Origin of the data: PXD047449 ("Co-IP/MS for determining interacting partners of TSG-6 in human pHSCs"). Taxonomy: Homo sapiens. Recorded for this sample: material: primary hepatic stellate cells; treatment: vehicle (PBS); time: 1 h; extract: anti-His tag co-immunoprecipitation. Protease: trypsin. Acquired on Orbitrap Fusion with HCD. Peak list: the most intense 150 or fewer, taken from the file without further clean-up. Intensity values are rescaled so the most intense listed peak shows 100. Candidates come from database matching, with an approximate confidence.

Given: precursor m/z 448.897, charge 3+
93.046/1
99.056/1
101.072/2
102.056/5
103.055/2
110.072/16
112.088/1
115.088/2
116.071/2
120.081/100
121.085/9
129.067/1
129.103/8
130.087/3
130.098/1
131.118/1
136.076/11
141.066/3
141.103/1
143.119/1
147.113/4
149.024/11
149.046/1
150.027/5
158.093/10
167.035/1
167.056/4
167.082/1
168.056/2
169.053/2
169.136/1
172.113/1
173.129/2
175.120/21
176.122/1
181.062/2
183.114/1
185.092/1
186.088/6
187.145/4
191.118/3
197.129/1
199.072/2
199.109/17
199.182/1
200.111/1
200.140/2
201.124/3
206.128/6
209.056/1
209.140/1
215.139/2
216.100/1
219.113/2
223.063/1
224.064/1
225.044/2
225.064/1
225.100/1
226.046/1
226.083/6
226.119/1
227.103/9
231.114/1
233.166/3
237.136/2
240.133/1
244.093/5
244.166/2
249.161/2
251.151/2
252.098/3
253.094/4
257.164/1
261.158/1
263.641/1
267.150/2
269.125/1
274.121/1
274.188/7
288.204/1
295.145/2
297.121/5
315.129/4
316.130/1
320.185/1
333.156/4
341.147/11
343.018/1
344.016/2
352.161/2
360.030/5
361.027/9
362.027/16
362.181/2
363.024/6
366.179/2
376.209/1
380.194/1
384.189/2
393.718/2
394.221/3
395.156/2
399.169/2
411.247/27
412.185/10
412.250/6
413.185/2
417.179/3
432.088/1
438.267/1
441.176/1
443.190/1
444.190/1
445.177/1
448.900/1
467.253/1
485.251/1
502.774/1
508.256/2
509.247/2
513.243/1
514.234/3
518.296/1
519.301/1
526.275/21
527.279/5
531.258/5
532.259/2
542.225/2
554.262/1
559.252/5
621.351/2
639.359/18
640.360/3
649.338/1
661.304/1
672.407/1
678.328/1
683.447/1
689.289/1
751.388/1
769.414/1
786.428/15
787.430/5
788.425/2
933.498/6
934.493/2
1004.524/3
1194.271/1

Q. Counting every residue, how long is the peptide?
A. A total of 11 residues.

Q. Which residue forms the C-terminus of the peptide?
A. Arginine, symbol R.

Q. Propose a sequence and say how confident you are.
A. PENAFFLDHVR
Conf.: almost certain

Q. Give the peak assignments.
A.
  102.056 imm. E
  110.072 imm. H
  112.088 imm. R-NH3
  120.081 imm. F
  121.085 imm. F 13C
  158.093 y1-NH3
  175.120 y1
  176.122 y1 13C
  186.088 int NA
  191.118 int AF-CO
  199.109 a2
  200.111 a2 13C
  206.128 y3++
  209.140 int HV-CO
  216.100 int EN-CO
  219.113 int AF
  225.100 int DH-CO
  226.083 int EN-H2O
  227.103 b2
  233.166 int FL-CO
  237.136 int HV
  244.093 int EN
  253.094 int DH
  257.164 y2-NH3
  261.158 int FL
  263.641 y4++
  267.150 int FF-CO
  274.188 y2
  295.145 int FF
  297.121 int ENA-H2O
  315.129 int ENA
  316.130 int ENA 13C
  320.185 y5++
  333.156 int NAF
  341.147 b3
  352.161 int DHV
  366.179 int AFF
  384.189 a4
  393.718 y6++
  394.221 y3-NH3
  395.156 b4-NH3
  411.247 y3
  412.185 b4
  412.250 y3 13C
  413.185 b4 13C
  448.900 p+++
  467.253 y7++
  502.774 y8++
  509.247 y4-NH3
  526.275 y4
  527.279 y4 13C
  531.258 a5
  532.259 a5 13C
  542.225 b5-NH3
  559.252 b5
  621.351 y5-H2O
  639.359 y5
  640.360 y5 13C
  689.289 b6-NH3
  786.428 y6
  787.430 y6 13C
  933.498 y7
  934.493 y7 13C

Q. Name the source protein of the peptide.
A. Unconventional myosin-Ic (MYO1C, O00159), residues 803 to 813.

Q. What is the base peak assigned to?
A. The ion observed at m/z 120.081 is imm. F. It represents the immonium ion of phenylalanine.

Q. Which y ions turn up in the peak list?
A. y1, y2, y3, y4, y5, y6, y7 and y8.